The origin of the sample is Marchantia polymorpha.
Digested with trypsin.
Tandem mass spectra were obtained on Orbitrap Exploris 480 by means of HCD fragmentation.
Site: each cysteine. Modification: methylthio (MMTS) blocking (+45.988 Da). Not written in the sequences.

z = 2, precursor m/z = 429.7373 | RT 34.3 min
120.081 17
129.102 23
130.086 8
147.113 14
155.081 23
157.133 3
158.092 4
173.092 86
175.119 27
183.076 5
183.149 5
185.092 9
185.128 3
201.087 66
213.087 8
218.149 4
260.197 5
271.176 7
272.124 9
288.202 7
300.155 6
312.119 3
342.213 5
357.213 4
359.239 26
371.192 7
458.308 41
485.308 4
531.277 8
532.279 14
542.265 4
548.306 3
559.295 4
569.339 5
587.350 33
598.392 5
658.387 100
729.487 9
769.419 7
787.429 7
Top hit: AEAEVAIR
Est. probability: 99%
Runners-up: none in contention
Theoretical neutral mass: 857.4607 Da | Error: -0.7 ppm | Matched intensity: 72% | Cleavages seen: 7 of 7 | Organism: Marchantia polymorpha | Order taken from the database: none
Peak assignments: 175.12 -> y1; 288.20 -> y2; 359.24 -> y3; 458.31 -> y4; 587.35 -> y5; 658.39 -> y6; 787.43 -> y7; 201.09 -> b2; 272.12 -> b3; 158.09 -> y1-NH3; 271.18 -> y2-NH3; 342.21 -> y3-NH3; 569.34 -> y5-H2O; 769.42 -> y7-H2O; 183.08 -> b2-H2O; 173.09 -> a2; 157.13 -> int(AI-CO); 185.13 -> int(AI); 300.16 -> int(AEV); 371.19 -> int(AEVA)